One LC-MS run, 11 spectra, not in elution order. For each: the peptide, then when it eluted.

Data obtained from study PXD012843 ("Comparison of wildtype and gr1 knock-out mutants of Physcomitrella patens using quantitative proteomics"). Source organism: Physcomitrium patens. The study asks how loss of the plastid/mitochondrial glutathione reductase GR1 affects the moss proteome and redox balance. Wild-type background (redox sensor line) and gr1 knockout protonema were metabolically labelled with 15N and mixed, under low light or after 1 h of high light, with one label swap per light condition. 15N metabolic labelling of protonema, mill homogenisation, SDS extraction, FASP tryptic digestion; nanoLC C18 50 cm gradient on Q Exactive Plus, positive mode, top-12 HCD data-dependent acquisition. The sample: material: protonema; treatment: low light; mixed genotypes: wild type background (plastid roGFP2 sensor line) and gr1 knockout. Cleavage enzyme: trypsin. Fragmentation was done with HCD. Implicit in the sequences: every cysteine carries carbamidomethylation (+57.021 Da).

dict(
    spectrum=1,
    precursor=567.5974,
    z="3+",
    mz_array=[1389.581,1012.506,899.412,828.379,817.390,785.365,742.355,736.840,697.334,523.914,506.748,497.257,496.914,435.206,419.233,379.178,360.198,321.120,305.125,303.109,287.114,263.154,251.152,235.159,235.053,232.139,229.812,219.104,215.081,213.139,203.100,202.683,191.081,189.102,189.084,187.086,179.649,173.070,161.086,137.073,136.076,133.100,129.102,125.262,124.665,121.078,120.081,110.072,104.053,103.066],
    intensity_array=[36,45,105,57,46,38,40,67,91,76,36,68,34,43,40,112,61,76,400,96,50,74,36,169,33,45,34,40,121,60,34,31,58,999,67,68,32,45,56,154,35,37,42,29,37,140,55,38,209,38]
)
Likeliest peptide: MPTETELAMAEHQGR
Assignment confidence: very strong
Identified fragments: {"M immonium": 104.053, "H immonium": 110.072, "y_2": 232.139, "y_3": 360.198, "y_4": 497.257, "y_9++": 506.748, "y_14+++": 523.914, "y_6": 697.334, "y_13++": 736.840, "y_14++": 785.365, "y_7": 828.379, "y_8": 899.412, "y_9": 1012.506}
Recorded at 95.1 min

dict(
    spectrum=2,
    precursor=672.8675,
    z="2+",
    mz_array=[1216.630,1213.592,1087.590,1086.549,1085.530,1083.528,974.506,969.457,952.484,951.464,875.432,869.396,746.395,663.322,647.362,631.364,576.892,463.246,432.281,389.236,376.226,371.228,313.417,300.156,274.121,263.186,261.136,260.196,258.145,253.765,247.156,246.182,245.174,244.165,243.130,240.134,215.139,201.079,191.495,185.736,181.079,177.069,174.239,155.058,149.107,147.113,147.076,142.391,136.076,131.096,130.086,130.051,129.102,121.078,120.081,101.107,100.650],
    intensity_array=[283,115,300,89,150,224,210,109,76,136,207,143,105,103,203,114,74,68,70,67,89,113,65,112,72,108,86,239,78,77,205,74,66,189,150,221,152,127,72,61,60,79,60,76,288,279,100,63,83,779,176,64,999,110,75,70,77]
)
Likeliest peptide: KELVEDIEELK
Assignment confidence: very strong
Identified fragments: {"a_1": 101.107, "y_1-H2O": 129.102, "y_1-NH3": 130.086, "y_1": 147.113, "b_2-H2O": 240.134, "b_2": 258.145, "y_2": 260.196, "b_3": 371.228, "y_3": 389.236, "y_5": 631.364, "y_6": 746.395, "y_7": 875.432, "y_8": 974.506, "b_9": 1085.530, "y_9": 1087.590, "y_10": 1216.630}
Recorded at 118.3 min

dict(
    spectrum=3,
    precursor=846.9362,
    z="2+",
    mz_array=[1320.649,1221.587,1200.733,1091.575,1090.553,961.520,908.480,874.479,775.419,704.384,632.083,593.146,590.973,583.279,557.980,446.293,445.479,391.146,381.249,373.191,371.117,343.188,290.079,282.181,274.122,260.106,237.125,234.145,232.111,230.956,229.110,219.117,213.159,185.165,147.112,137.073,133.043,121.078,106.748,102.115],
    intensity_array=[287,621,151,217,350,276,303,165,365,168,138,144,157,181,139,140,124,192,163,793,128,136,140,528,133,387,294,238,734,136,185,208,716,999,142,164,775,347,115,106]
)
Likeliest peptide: VICVMESVAEELVSK
Assignment confidence: very strong
Identified fragments: {"C(cam) immonium": 133.043, "y_1": 147.112, "a_2": 185.165, "b_2": 213.159, "int. CV-CO": 232.111, "y_2": 234.145, "int. CV": 260.106, "int. IC": 274.122, "b_3": 373.191, "int. CVM": 391.146, "y_4": 446.293, "y_6": 704.384, "y_7": 775.419, "y_8": 874.479, "y_9": 961.520, "y_10": 1090.553, "y_11": 1221.587, "y_12": 1320.649}
Recorded at 168.5 min

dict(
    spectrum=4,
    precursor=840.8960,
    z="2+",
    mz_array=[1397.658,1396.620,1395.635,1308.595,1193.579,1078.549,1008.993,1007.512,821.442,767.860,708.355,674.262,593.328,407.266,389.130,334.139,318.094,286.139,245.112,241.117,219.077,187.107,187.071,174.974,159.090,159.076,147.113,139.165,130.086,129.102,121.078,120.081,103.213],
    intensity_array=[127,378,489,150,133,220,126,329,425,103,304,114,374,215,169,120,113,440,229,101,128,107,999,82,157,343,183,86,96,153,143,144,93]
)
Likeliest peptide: DAVSDDAWLDGEFIK
Assignment confidence: very strong
Identified fragments: {"F immonium": 120.081, "y_1-H2O": 129.102, "y_1-NH3": 130.086, "y_1": 147.113, "a_2": 159.076, "W immonium": 159.090, "b_2": 187.071, "int. VS": 187.107, "b_3": 286.139, "int. SDD": 318.094, "int. GEF": 334.139, "int. SDDA": 389.130, "y_3": 407.266, "y_5": 593.328, "b_7": 674.262, "y_6": 708.355, "y_7": 821.442, "y_8": 1007.512, "y_9": 1078.549, "y_10": 1193.579, "y_11": 1308.595, "y_12": 1395.635}
Recorded at 168.7 min

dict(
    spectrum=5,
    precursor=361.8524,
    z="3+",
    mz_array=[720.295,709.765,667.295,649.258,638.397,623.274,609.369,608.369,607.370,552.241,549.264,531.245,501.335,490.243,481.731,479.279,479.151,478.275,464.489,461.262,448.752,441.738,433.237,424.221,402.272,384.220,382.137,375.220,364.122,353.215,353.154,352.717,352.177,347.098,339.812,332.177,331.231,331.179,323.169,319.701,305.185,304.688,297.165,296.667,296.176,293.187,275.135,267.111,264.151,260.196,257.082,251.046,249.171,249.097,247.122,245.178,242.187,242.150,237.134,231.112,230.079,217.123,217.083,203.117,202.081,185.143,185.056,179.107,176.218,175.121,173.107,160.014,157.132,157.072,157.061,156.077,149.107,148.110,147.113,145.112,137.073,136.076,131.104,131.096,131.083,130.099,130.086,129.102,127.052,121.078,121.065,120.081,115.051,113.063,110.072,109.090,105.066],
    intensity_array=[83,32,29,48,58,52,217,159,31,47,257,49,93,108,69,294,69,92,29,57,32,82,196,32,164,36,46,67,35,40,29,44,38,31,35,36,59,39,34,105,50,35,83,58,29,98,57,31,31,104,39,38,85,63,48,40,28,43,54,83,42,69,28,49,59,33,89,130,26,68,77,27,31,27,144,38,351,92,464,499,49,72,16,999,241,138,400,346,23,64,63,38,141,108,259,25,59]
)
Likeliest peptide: SNDEHVAAIK
Assignment confidence: very strong
Identified fragments: {"H immonium": 110.072, "y_1-H2O": 129.102, "y_1-NH3": 130.086, "y_1": 147.113, "b_2-NH3": 185.056, "b_2": 202.081, "int. VAA": 242.150, "y_2-H2O": 242.187, "y_2": 260.196, "y_6++": 319.701, "y_3": 331.231, "int. DEH-H2O": 364.122, "y_7-H2O++": 375.220, "int. DEH": 382.137, "y_7++": 384.220, "y_4": 402.272, "y_8++": 441.738, "y_9-NH3++": 490.243, "y_5": 501.335, "y_6": 638.397}
Recorded at 32.7 min

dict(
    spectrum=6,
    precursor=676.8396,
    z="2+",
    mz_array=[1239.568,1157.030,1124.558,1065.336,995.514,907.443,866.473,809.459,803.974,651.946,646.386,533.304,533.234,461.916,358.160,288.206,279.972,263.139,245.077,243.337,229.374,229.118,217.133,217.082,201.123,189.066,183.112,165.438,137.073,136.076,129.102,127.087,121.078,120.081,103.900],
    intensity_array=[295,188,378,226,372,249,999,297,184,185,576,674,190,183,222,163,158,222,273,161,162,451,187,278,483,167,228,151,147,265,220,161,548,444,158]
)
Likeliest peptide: LDEEGYLSLTGR
Assignment confidence: very strong
Identified fragments: {"Y immonium": 136.076, "a_2": 201.123, "int. DE-CO": 217.082, "b_2": 229.118, "int. DE": 245.077, "b_3": 358.160, "y_5": 533.304, "y_6": 646.386, "y_8": 866.473, "y_9": 995.514, "y_10": 1124.558}
Recorded at 133.5 min

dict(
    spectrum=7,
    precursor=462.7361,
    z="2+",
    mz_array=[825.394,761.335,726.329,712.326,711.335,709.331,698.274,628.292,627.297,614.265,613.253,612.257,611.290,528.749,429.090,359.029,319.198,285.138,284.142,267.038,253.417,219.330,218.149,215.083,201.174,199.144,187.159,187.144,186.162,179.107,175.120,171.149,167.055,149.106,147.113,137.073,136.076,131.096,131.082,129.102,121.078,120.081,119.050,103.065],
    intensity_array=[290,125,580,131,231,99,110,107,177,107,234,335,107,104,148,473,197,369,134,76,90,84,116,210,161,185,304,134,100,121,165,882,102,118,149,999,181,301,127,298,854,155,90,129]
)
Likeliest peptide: VVDYETAK
Assignment confidence: very strong
Identified fragments: {"y_1-H2O": 129.102, "Y immonium": 136.076, "y_1": 147.113, "a_2": 171.149, "b_2": 199.144, "y_2": 218.149, "y_3": 319.198, "y_6": 726.329, "y_7": 825.394}
Recorded at 44.1 min

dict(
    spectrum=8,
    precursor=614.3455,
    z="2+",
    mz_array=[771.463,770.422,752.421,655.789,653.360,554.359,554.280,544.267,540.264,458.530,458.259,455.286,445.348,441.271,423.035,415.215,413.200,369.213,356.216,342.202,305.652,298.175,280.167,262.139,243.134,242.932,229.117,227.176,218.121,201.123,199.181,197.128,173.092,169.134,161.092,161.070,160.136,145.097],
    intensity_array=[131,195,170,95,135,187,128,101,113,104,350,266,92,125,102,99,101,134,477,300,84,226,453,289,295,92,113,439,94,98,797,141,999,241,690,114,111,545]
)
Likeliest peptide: ILEVVSEPVTAA
Assignment confidence: very strong
Identified fragments: {"int. TA-CO": 145.097, "y_2": 161.092, "int. PV-CO": 169.134, "int. TA": 173.092, "int. PV": 197.128, "a_2": 199.181, "int. VT": 201.123, "b_2": 227.176, "int. EV": 229.117, "int. LE": 243.134, "y_3": 262.139, "int. PVT-H2O": 280.167, "int. PVT": 298.175, "int. LEV": 342.202, "b_3": 356.216, "int. PVTA": 369.213, "int. VSEP": 413.200, "int. EVVS": 415.215, "int. LEVV": 441.271, "b_4": 455.286, "y_5": 458.259, "b_5": 554.359, "b_7-H2O": 752.421, "b_7": 770.422}
Recorded at 148.8 min

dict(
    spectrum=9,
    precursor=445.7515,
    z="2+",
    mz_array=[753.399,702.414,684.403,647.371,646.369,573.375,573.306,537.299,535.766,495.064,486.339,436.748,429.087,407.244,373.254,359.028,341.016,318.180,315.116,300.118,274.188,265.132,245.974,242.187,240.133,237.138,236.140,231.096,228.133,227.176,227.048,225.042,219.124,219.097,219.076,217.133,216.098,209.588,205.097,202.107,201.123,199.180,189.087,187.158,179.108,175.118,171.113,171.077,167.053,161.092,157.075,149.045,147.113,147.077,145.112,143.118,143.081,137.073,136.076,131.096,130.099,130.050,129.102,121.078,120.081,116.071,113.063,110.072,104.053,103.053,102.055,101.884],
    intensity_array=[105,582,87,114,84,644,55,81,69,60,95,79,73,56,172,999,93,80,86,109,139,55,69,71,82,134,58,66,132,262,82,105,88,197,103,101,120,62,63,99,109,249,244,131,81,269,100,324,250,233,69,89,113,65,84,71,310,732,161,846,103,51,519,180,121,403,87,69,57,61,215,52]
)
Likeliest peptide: STESLVVR
Assignment confidence: very strong
Identified fragments: {"E immonium": 102.055, "a_2": 161.092, "b_2-H2O": 171.077, "y_1": 175.118, "b_2": 189.087, "y_2": 274.188, "b_3-H2O": 300.118, "y_3": 373.254, "parent-H2O++": 436.748, "y_4": 486.339, "y_5": 573.375, "y_6-H2O": 684.403, "y_6": 702.414}
Recorded at 60.7 min

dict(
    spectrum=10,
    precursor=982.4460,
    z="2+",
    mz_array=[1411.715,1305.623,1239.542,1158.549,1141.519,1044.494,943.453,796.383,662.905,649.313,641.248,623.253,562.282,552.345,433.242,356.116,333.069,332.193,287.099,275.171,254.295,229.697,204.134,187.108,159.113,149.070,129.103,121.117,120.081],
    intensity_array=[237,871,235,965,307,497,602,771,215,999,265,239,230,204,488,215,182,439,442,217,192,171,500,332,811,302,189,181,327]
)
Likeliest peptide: SVGGGDDAFNTFFSETGAGK
Assignment confidence: strong
Identified fragments: {"F immonium": 120.081, "y_1-H2O": 129.103, "a_2": 159.113, "b_2": 187.108, "y_2": 204.134, "y_3": 275.171, "int. GGGD": 287.099, "y_4": 332.193, "y_5": 433.242, "y_6": 562.282, "b_8-H2O": 641.248, "y_7": 649.313, "y_8": 796.383, "y_9": 943.453, "y_10": 1044.494, "y_11-NH3": 1141.519, "y_11": 1158.549, "y_12": 1305.623}
Recorded at 155.3 min

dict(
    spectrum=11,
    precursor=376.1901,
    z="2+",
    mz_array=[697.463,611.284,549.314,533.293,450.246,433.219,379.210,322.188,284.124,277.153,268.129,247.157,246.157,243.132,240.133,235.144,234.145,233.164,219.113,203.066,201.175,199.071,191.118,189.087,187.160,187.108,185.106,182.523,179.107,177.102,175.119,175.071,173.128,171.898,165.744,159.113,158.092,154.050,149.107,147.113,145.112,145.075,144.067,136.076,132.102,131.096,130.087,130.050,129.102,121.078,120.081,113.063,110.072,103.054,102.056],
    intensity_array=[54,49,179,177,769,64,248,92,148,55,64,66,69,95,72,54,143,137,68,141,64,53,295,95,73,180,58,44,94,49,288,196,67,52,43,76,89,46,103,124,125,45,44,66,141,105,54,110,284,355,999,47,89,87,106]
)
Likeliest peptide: DSVAGFR
Assignment confidence: very strong
Identified fragments: {"F immonium": 120.081, "y_1-NH3": 158.092, "int. SV-CO": 159.113, "a_2": 175.071, "y_1": 175.119, "int. SV": 187.108, "b_2": 203.066, "b_3-H2O": 284.124, "y_2": 322.188, "y_3": 379.210, "y_4-NH3": 433.219, "y_4": 450.246, "y_5": 549.314}
Recorded at 59.8 min